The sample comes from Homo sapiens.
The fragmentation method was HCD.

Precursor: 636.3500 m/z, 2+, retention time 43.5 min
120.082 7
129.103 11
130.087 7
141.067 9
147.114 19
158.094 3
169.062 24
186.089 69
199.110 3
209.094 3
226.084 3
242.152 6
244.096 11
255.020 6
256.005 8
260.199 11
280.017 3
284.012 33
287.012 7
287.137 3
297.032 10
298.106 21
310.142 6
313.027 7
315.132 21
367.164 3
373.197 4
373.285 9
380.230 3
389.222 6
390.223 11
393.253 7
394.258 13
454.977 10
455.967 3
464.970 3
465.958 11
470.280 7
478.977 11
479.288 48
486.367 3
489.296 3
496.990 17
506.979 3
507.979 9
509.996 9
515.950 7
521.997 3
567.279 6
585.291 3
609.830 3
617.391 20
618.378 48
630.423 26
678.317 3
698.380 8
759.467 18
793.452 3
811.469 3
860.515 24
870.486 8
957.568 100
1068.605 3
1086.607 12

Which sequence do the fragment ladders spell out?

The precursor sits at m/z 636.3500 with charge 2+, so the neutral mass is 1270.685 Da.

y series (read from the C-terminus; start 19.018, water plus a proton):
y1 147.114: +128.096 = K
y2 260.199: +113.085 = L/I
y3 373.285: +113.086 = L/I
y4 486.367: +113.082 = L/I
y6 630.423: +144.056 = a mass that would fit G + S
y7 759.467: +129.044 = E
y8 860.515: +101.048 = T
y9 957.568: +97.053 = P
y10 1086.607: +129.039 = E
The last y ion falls 185.09 short of MH+, which corresponds to a mass that would fit A + N, or G + Q

Take a proton (1.007) as the start and read the b series from the N-terminus:
b2 186.089: +185.082 = a mass that would fit A + N, or G + Q
b3 315.132: +129.043 = E

That gives [gap 185.082]EPTE[gap 144.056]LLLK; these steps do not settle the rest. Mass does not tell L from I, so L stands for either.

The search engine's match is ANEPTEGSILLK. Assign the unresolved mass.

AN weighs 185.080, for the gap of 185.082.
GS weighs 144.053, for the gap of 144.056.
Whole peptide: calculated 1270.677 Da, measured 1270.685.

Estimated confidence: 99%
Assigned peaks:
147.114,y1
260.199,y2
373.285,y3
486.367,y4
630.423,y6
759.467,y7
860.515,y8
957.568,y9
479.288,y9^2
1086.607,y10
186.089,b2
315.132,b3
129.103,y1-H2O
130.087,y1-NH3
470.280,y9-H2O^2
1068.605,y10-H2O
169.062,b2-NH3
298.106,b3-NH3
158.094,a2
287.137,a3
199.110,PT internal
226.084,NE-H2O internal
244.096,NE internal
585.291,PTEGSI internal